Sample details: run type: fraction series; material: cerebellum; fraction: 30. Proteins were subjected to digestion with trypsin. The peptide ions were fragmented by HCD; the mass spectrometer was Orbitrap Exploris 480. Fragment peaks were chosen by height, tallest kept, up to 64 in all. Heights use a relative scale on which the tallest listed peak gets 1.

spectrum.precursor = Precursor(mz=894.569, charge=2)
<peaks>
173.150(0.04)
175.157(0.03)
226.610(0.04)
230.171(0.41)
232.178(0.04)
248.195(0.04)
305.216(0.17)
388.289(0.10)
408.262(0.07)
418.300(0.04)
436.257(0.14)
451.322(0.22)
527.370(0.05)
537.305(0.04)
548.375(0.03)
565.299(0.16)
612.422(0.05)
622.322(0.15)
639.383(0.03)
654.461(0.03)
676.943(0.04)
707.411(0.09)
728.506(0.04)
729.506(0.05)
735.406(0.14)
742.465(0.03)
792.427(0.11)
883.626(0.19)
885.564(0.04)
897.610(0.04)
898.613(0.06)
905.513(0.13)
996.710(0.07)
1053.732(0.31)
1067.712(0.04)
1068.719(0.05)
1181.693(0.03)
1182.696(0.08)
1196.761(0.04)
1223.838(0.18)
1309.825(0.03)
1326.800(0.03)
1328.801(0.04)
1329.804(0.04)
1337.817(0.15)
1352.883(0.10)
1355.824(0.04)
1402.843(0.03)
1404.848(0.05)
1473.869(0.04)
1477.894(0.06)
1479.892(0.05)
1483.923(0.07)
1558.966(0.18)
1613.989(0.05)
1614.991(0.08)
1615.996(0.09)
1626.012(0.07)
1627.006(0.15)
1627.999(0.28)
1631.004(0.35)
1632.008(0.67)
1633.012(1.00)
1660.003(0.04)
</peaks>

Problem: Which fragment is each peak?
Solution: 305.216 is cleaved tag, 408.262 is a1, 436.257 is b1, 451.322 is y1, 527.370 is y4++, 537.305 is a2, 565.299 is b2, 612.422 is y6++, 622.322 is b3, 676.943 is y7++, 707.411 is a4, 735.406 is b4, 792.427 is b5, 883.626 is y2, 885.564 is prec-H2O++, 905.513 is b6, 996.710 is y3, 1053.732 is y4, 1223.838 is y6, 1309.825 is a7, 1337.817 is b7, 1352.883 is y7

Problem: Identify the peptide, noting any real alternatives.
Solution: [+304.2071]-MEGIGLK[+304.2071]K[+304.2071]
How sure: 0.99

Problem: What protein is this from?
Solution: PRA1 family protein 3 (Arl6ip5, Q8R5J9), residues 152 to 159.

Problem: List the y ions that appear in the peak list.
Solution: y1, y2, y3, y4, y6 and y7.

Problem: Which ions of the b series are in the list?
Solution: b1, b2, b3, b4, b5, b6 and b7.

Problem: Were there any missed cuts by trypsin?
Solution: The sequence shows 1: after K7.